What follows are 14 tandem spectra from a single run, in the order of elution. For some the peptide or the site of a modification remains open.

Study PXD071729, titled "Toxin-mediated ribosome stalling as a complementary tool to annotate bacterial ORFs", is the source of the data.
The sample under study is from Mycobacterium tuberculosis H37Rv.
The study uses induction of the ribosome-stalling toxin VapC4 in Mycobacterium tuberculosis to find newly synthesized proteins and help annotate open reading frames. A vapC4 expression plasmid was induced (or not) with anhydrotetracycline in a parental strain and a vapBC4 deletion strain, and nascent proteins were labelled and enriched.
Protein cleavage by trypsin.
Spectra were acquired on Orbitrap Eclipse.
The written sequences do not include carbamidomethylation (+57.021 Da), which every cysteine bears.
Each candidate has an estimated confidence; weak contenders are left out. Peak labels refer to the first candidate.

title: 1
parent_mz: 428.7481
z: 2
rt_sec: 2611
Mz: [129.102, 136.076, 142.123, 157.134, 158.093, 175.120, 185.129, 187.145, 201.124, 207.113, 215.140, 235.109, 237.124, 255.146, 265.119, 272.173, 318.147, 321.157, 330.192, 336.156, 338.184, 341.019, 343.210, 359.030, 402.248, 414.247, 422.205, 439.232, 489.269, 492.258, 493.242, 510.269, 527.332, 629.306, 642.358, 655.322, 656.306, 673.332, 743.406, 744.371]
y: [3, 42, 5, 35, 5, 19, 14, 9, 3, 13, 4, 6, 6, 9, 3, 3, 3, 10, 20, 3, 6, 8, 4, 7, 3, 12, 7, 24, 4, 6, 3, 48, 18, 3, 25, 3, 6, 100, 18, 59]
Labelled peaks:
158.093	y1-17
175.120	y1
187.145	a2
215.140	b2
255.146	y2-17
272.173	y2
343.210	y3
414.247	y4
527.332	y5
642.358	y6
743.406	y7
Matches:
1. ITDLAAPR | very high
Intensity explained: 22%; Species: Mycobacterium tuberculosis; Neutral mass: 855.482 Da
Probably co-isolated: LAYATYR [z=2] - b2 185.129, y2 338.184, y3 439.232, y4 510.269, y5 673.332, y6 744.371

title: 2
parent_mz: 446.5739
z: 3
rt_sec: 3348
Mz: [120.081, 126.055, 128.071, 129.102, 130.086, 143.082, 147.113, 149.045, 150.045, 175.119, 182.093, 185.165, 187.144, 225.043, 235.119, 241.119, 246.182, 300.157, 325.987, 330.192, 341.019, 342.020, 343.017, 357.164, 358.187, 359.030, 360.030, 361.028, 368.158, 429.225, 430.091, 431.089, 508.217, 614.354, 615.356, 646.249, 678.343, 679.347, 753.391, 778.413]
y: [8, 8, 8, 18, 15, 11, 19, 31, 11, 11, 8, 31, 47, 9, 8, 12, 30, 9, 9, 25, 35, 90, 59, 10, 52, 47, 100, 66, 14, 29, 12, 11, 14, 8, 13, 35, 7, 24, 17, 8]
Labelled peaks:
129.102	y1-18
130.086	y1-17
147.113	y1
187.144	a2
246.182	y2
753.391	y7
Matches:
1. TIADLAPHSADVK | high
Intensity explained: 15%; Species: Mycobacterium tuberculosis; Neutral mass: 1336.700 Da

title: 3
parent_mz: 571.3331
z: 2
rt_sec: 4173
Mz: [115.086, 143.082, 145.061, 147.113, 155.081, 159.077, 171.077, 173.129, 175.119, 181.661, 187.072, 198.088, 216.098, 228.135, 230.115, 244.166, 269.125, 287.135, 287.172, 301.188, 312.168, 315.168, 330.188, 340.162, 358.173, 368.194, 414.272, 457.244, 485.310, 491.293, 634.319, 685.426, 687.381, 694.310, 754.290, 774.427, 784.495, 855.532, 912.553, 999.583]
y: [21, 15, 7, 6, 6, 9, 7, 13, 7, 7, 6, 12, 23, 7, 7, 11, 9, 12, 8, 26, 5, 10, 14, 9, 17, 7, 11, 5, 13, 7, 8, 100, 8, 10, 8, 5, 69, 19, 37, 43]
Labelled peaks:
115.086	a2
143.082	b2
145.061	int. SG
147.113	y1
155.081	int. GP
159.077	int. AS
198.088	int. ASG-18
216.098	int. ASG
228.135	int. GAV
230.115	b3
244.166	y2
269.125	b4-18
287.135	b4
301.188	y3
315.168	int. SGAV
340.162	b5-18
358.173	b5
414.272	y4
457.244	b6
485.310	y5
491.293	y11-18^2+
685.426	y7
784.495	y8
855.532	y9
912.553	y10
999.583	y11
Matches:
1. AASGAVLSALGPK | very high
Intensity explained: 82%; Species: Mycobacterium tuberculosis; Neutral mass: 1140.652 Da

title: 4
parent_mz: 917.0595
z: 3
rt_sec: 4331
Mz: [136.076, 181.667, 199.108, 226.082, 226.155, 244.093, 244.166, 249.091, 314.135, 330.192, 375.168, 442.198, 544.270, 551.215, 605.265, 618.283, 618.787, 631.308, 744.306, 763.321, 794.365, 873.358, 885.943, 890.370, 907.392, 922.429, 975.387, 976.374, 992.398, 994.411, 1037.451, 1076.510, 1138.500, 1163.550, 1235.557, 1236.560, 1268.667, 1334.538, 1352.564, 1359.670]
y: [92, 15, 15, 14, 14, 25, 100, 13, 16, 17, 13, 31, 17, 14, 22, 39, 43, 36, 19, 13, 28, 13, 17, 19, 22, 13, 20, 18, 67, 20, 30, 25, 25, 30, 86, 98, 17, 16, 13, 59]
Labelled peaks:
136.076	Imm-Y
199.108	int. PT
226.082	int. NE-18
226.155	y2-18
244.093	int. NE
244.166	y2
314.135	int. PTD
375.168	int. GPGY
442.198	int. PTDQ
544.270	y5
618.283	y11^2+
618.787	y11^2+ M+1
631.308	y6
744.306	b9-18
794.365	y7
890.370	b10
922.429	y8
1037.451	b11
1138.500	y10
1235.557	y11
1236.560	y11 M+1
1334.538	b14-17
Matches:
1. GDGTGGPGYQFANEYPTDQYSANDPK | high
Intensity explained: 65%; Species: Mycobacterium tuberculosis; Neutral mass: 2748.157 Da

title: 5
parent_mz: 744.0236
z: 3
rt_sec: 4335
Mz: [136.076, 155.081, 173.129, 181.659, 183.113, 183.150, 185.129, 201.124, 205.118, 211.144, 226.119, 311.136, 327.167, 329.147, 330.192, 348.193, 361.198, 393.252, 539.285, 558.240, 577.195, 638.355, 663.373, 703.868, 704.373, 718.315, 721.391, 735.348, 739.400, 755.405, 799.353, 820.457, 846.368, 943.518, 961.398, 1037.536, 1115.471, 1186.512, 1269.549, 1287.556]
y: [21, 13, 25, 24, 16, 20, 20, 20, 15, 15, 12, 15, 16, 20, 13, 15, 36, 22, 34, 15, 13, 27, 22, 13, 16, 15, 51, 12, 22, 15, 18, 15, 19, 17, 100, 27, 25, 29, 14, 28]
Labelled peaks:
185.129	b2
205.118	y2
226.119	int. PGA
327.167	int. PGAT
329.147	int. PSGS
539.285	int. PSGSPI
718.315	b7
846.368	b8
943.518	y10
961.398	b9
1115.471	b11
1186.512	b12
1269.549	b13-18
1287.556	b13
Matches:
1. LAAEM[+15.9949]GEQDPGATPSGSPIVTVS | high
Intensity explained: 41%; Species: Mycobacterium tuberculosis; Neutral mass: 2229.049 Da

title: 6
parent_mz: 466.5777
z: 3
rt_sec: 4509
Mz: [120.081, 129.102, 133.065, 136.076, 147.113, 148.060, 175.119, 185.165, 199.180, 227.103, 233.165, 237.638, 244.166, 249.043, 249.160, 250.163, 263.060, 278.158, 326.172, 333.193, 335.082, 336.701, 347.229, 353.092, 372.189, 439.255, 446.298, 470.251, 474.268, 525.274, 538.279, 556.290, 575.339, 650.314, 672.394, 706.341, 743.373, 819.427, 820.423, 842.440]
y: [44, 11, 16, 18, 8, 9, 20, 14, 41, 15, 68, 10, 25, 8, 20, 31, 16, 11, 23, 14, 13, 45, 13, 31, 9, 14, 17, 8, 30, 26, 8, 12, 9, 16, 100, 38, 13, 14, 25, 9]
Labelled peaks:
120.081	Imm-F
175.119	y1
237.638	y4^2+
474.268	y4
538.279	b5-18
556.290	b5
842.440	y8
Matches:
1. LHFSAPAEAPTTR | high
Intensity explained: 15%; Species: Mycobacterium tuberculosis; Neutral mass: 1396.711 Da
Probably co-isolated: FIPEVLSK [z=2] - y1 147.113, y3 347.229, y4 446.298, y5 575.339, y6 672.394

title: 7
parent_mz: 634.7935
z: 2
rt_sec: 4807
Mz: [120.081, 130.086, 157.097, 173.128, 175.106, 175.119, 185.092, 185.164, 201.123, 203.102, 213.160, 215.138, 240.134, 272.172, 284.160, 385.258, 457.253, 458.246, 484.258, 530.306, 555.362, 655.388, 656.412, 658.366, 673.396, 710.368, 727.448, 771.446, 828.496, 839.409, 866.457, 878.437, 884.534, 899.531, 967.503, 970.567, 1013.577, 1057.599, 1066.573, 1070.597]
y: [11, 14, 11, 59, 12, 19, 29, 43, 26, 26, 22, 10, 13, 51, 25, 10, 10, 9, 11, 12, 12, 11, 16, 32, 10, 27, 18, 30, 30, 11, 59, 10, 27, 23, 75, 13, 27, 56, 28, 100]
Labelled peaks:
120.081	Imm-F
175.119	y1
878.437	y7
Matches:
1. MQMLQDEFAR | low
Neutral mass: 1267.572 Da

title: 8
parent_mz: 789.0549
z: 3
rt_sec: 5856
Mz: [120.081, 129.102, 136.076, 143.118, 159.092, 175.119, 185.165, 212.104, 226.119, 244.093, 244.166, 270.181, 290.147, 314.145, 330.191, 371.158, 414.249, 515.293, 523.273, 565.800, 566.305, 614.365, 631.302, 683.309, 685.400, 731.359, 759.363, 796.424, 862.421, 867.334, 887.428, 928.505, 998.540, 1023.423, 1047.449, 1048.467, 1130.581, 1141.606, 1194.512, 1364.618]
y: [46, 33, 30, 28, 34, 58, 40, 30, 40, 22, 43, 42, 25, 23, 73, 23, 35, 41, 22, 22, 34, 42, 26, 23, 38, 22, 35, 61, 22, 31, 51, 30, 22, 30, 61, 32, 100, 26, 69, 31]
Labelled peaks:
120.081	Imm-F
129.102	y1-18
136.076	Imm-Y
244.166	y2
270.181	int. GVL
314.145	b3
371.158	int. PGTD
565.800	y10^2+
867.334	b7
1023.423	b9
1130.581	y10
Matches:
1. QNAYCTEVGVLPGTDFQLQPK | high
Intensity explained: 28%; Species: Mycobacterium tuberculosis; Neutral mass: 2364.143 Da
Probably co-isolated: AASVGSLSVPPAWAAANQAVTPAAR [z=3] - y1 175.119, y4 414.249, y5 515.293, y6 614.365, y7 685.400, y10 998.540

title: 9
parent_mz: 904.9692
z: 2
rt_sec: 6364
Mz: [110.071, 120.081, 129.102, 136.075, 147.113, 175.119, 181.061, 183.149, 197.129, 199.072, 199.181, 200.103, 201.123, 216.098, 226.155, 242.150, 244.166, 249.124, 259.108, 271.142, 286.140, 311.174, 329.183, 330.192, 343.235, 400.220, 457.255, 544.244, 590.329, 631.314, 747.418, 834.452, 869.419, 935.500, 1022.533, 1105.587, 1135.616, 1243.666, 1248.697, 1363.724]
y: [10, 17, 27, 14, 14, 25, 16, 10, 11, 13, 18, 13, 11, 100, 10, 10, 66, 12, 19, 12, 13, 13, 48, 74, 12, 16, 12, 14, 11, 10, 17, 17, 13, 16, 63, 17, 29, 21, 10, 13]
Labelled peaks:
120.081	Imm-F
129.102	y1-18
147.113	y1
199.072	b2-17
216.098	b2
226.155	y2-18
244.166	y2
311.174	b3-18
329.183	b3
343.235	y3
400.220	b4
Matches:
1. SQLAMTWGTETFIVPK | high
Intensity explained: 39%; Species: Mycobacterium tuberculosis; Neutral mass: 1807.924 Da

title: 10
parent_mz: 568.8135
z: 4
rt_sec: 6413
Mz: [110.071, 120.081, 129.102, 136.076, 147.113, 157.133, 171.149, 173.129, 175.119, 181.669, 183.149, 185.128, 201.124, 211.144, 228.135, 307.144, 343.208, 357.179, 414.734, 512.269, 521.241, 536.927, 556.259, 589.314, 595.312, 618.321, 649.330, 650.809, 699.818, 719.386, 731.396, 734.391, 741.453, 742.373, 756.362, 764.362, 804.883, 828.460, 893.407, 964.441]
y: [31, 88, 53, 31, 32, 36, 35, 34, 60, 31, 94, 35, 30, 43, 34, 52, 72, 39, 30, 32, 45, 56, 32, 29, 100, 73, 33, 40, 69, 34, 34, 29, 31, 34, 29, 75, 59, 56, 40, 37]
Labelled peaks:
110.071	Imm-H
157.133	a2
175.119	y1
185.128	b2
414.734	y7^2+
618.321	y5
828.460	y7
Matches:
1. IAVGPDAAHVLDITAPISENIR | low
Neutral mass: 2271.225 Da

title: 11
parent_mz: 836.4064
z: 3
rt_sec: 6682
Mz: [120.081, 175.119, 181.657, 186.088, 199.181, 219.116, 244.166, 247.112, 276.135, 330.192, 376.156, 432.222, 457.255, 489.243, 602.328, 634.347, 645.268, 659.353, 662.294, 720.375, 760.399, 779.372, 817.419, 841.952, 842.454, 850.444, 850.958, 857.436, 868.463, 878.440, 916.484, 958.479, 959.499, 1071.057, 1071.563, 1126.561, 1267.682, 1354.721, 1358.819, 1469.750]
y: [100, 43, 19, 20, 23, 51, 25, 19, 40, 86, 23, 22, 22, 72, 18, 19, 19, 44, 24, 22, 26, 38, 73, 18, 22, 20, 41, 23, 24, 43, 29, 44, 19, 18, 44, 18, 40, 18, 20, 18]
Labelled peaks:
120.081	Imm-F
175.119	y1
276.135	b3
634.347	y11^2+
662.294	b7-18
720.375	y6
857.436	y7
958.479	y8
1071.563	y9
1267.682	y11
1354.721	y12
1469.750	y13
Matches:
1. GAFAFEGQMVDSPVLTHAETMLR | high
Intensity explained: 33%; Species: Mycobacterium tuberculosis; Neutral mass: 2506.197 Da

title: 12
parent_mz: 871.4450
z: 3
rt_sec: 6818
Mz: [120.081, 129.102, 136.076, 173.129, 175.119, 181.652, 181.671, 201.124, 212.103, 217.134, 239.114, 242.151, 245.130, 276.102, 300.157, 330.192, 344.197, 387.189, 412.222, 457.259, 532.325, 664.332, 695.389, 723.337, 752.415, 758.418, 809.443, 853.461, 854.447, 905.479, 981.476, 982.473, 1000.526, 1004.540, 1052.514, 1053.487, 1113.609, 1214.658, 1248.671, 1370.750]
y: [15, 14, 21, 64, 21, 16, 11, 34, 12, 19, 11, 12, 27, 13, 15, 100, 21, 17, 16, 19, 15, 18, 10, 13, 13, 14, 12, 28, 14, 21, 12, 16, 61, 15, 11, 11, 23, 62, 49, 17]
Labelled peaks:
120.081	Imm-F
129.102	y1-18
173.129	a2
201.124	b2
300.157	int. GEL
344.197	int. PFV
387.189	b4
664.332	y6
905.479	y8
1004.540	y9
1248.671	y11
Matches:
1. TVGELFGSGQM[+15.9949]QLPFVLQSAEVMK | high
Intensity explained: 31%; Species: Mycobacterium tuberculosis; Neutral mass: 2611.313 Da
Probably co-isolated: TVATGVTIFTGYPFLR [z=2] - y1 175.119, y4 532.325, y5 695.389, y6 752.415, y7 853.461, y8 1000.526, y9 1113.609, y10 1214.658, y12 1370.750

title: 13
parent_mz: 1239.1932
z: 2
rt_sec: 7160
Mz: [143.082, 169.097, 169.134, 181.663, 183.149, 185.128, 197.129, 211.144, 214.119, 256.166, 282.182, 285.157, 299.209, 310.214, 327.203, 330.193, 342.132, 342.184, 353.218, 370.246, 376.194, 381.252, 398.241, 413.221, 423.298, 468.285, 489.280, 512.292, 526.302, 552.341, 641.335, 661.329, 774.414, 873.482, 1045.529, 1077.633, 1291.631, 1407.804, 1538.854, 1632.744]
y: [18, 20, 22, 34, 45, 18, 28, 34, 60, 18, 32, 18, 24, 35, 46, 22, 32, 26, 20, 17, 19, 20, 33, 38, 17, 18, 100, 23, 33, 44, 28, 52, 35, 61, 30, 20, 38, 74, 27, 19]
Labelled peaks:
169.097	b2-18
256.166	a3
468.285	b5
1407.804	y15
1538.854	y16
Matches:
1. VSPLAVQMIMPNGAAAVIGLQLGAR | low
Neutral mass: 2476.372 Da
Probably co-isolated: AAALAQPVILEPIMAVEVTTPEDYM[+15.9949]GDVIGDLNSR [z=3] - b2 143.082, b3 214.119, b4 327.203, y3 376.194, b5 398.241, y4 489.280, b6 526.302, y6 661.329, y7 774.414, y8 873.482, y10 1045.529, b11 1077.633

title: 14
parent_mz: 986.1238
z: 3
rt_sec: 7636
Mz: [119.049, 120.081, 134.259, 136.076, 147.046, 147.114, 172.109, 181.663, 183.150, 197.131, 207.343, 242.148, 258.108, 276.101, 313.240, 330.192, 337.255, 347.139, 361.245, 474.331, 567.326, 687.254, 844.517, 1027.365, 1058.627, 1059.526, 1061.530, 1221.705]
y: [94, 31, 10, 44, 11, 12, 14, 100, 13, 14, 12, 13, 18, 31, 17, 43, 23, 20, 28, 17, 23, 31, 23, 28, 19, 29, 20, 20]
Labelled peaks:
120.081	Imm-F
136.076	Imm-Y
147.114	y1
347.139	int. AM[+15.9949]Q
361.245	y3
474.331	y4
844.517	y7
1027.365	b8
1058.627	y9
1221.705	y10
Matches:
1. FGEM[+15.9949]ECWAM[+15.9949]QAYGAAYTLQELLTIK | high
Intensity explained: 32%; Species: Mycobacterium tuberculosis; Neutral mass: 2955.350 Da